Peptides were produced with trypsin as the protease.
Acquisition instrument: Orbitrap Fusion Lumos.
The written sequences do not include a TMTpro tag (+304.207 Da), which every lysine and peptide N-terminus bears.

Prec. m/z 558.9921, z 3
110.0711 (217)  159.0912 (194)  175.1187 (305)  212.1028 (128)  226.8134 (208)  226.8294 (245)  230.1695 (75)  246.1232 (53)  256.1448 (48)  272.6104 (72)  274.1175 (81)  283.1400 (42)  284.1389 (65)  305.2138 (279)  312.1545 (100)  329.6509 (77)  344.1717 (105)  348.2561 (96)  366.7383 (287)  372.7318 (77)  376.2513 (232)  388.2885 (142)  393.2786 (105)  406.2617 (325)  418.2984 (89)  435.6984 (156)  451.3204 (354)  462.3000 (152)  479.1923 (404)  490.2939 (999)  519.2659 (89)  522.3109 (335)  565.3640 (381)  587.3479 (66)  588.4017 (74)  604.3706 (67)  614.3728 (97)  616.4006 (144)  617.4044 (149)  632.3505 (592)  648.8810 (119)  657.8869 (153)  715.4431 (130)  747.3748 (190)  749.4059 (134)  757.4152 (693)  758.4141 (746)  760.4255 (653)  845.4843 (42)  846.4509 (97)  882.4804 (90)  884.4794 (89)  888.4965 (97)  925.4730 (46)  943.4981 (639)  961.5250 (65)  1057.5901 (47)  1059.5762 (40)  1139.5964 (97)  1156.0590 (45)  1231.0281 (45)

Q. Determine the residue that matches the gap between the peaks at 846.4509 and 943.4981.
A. Gap 97.0472: proline (P), residue mass 97.0528.

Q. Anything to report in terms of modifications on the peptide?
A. None to report.

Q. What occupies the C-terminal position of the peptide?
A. That is arginine (R).

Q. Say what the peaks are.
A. 175.1187 y1 +R, 519.2659 y4 +ASW, 632.3505 y5 +I, 747.3748 y6 +D, 846.4509 y7 +V, 943.4981 y8 +P, 406.2617 b1 +T, 366.7383 b4++ +LGR, 522.3109 b7++ +PVD, 614.3728 b9++ +IA, 657.8869 b10++ +S, 344.1717 y2-NH3, 1139.5964 y10-NH3, 715.4431 b4-NH3, 648.8810 b10-H2O++, 312.1545 int. PVD, 159.0912 imm W, 305.2138 cleaved tag

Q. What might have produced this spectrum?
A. TLGRPVDIASWR
Confidence: 99%

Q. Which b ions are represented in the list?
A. b1, b4, b7, b9 and b10.

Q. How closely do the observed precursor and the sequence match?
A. By calculation the m/z is 558.9919, which means an error of +0.4 ppm.

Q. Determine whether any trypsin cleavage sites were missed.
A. Missed sites: 0.

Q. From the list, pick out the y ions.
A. y1, y4, y5, y6, y7 and y8.